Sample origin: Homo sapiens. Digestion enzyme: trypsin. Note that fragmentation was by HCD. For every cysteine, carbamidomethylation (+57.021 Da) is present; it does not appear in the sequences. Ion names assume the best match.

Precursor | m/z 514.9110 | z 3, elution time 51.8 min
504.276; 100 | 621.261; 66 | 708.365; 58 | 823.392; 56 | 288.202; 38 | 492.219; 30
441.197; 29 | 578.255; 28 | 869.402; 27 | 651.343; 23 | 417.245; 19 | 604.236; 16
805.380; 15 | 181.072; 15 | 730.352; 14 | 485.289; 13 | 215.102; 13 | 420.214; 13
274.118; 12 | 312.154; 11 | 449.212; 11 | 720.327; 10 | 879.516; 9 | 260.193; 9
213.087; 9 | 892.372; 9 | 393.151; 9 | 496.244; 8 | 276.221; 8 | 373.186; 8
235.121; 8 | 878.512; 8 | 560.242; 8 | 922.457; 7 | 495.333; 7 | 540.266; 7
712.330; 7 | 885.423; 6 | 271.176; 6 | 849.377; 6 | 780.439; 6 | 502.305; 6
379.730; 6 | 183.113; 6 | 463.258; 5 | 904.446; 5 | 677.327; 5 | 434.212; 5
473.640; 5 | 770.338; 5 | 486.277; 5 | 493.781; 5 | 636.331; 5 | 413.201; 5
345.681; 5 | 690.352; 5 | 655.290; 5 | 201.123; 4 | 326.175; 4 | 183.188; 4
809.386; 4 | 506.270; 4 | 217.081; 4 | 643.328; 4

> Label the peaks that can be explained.
288.202: y2 +LR
417.245: y3 +E
504.276: y4 +S
651.343: y5 +F
326.175: y5++
708.365: y6 +G
823.392: y7 +D
922.457: y8 +V
181.072: b1 +(+43.01)-H
393.151: b3 +PD
492.219: b4 +V
621.261: b5 +E
720.327: b6 +V
892.372: b8 +DG
271.176: y2-NH3
690.352: y6-H2O
345.681: y6-H2O++
805.380: y7-H2O
904.446: y8-H2O
213.087: int. PD
215.102: int. DV
217.081: int. SE
312.154: int. PDV
441.197: int. PDVE
540.266: int. PDVEV
655.290: int. PDVEVD

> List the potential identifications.
#1 (+43.01)-HPDVEVDGFSELR - firm